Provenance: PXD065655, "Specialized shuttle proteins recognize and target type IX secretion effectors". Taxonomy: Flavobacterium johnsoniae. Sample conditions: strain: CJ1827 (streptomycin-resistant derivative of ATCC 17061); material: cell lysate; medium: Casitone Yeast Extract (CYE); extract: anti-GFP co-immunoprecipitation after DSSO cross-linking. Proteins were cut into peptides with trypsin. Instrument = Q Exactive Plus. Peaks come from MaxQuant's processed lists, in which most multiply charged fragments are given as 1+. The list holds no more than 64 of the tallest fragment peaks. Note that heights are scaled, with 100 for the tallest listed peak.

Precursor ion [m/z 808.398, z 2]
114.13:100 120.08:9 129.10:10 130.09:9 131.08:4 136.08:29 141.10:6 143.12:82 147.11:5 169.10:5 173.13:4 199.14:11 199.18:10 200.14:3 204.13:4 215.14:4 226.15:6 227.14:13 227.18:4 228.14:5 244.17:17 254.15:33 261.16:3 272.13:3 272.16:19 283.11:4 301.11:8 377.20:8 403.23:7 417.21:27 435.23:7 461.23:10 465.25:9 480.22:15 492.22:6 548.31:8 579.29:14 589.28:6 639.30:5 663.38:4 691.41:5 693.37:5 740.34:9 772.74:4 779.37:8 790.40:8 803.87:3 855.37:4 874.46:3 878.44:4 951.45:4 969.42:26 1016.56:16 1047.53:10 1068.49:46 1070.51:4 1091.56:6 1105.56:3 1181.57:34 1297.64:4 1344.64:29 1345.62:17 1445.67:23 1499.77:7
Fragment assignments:
120.08 → Imm-F
129.10 → y1-18
130.09 → y1-17
136.08 → Imm-Y
143.12 → a1
147.11 → y1
244.17 → a2
254.15 → b2-18
272.16 → b2
377.20 → y3
417.21 → b3-18
435.23 → b3
492.22 → y4
548.31 → b4
639.30 → y5
740.34 → y6
855.37 → y7
969.42 → y8
1068.49 → y9
1181.57 → y10
1344.64 → y11
1445.67 → y12
Best hit: (cam)-ITYLVNDTFDTEK
Probability correct: 80%
Measured neutral mass: 1614.781 Da